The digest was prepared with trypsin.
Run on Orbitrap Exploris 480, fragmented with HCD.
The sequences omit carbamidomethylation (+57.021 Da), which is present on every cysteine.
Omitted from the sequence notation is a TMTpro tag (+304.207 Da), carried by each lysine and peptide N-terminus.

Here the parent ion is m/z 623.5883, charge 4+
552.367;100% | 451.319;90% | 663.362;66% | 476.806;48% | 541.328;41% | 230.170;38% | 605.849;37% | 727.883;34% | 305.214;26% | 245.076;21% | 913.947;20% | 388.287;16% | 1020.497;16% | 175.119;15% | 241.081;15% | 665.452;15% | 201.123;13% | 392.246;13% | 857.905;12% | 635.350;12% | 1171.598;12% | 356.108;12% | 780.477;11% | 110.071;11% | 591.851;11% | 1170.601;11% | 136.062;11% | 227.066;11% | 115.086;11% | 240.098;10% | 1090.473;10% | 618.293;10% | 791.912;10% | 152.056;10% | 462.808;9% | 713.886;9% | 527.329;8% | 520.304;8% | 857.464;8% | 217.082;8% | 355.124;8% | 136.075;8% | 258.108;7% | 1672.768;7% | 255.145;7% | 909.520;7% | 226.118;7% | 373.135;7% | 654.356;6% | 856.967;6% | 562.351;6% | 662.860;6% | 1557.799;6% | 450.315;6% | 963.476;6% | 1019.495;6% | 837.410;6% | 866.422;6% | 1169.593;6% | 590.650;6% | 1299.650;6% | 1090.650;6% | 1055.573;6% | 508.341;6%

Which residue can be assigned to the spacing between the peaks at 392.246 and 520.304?
Observed difference: 128.058. Matching residue: glutamine (Q). Residue mass: 128.059.

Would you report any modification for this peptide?
No, there is none to report.

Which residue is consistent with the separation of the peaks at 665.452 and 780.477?
The match is aspartate (D): gap 115.025, residue mass 115.027.

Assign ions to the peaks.
451.319 -> y1; 552.367 -> y2; 665.452 -> y3; 780.477 -> y4; 909.520 -> y5; 392.246 -> b1; 520.304 -> b2; 476.806 -> b3²⁺; 541.328 -> b4²⁺; 605.849 -> b5²⁺; 663.362 -> b6²⁺; 727.883 -> b7²⁺; 791.912 -> b8²⁺; 913.947 -> b10²⁺; 654.356 -> b6-H2O²⁺; 217.082 -> internal-ED-CO; 227.066 -> internal-ED-H2O; 240.098 -> internal-EQ-H2O; 245.076 -> internal-ED; 258.108 -> internal-EQ; 355.124 -> internal-DEQ-H2O; 373.135 -> internal-DEQ; 562.351 -> internal-KE; 305.214 -> cleaved tag

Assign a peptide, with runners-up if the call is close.
SQKEEDEQEDLTK
Confidence in the match: 99%
Other contenders: nothing close

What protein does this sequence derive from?
SWI/SNF complex subunit SMARCC1 (SMARCC1, Q92922), residues 357 to 369.